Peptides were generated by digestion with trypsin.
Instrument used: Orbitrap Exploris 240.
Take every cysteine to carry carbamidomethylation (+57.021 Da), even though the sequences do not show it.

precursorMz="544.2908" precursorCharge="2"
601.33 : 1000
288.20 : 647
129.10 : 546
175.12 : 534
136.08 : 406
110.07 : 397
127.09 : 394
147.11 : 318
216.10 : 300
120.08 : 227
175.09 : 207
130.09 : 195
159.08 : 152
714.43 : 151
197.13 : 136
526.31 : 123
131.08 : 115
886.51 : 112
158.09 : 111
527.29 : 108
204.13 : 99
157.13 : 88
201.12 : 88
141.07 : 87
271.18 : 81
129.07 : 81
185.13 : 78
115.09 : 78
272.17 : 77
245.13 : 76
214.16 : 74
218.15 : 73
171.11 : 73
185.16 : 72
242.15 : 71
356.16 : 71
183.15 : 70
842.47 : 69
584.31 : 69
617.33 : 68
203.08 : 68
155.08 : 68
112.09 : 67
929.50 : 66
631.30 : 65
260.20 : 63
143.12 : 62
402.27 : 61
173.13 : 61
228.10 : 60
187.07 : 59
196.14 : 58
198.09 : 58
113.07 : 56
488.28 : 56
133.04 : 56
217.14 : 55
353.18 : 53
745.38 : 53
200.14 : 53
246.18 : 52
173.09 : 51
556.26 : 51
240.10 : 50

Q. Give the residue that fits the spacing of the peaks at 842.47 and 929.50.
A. Delta = 87.03; match: serine (S) (residue mass 87.03).

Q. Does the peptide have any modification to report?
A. The answer is no.

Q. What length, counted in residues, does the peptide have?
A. The peptide is 10 residues long.

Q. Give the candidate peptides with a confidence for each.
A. {"GTSQIPTDLR": "99%"}

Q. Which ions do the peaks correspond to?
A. 112.09: imm. R-17 | 131.08: a2 | 141.07: b2-18 | 158.09: y1-17 | 159.08: b2 | 175.12: y1 | 228.10: b3-18 | 271.18: y2-17 | 288.20: y2 | 356.16: b4-18 | 584.31: b6 | 601.33: y5 | 842.47: y7 | 929.50: y8

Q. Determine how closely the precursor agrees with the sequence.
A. That is an error of +0.1 ppm, since the calculated m/z is 544.2907.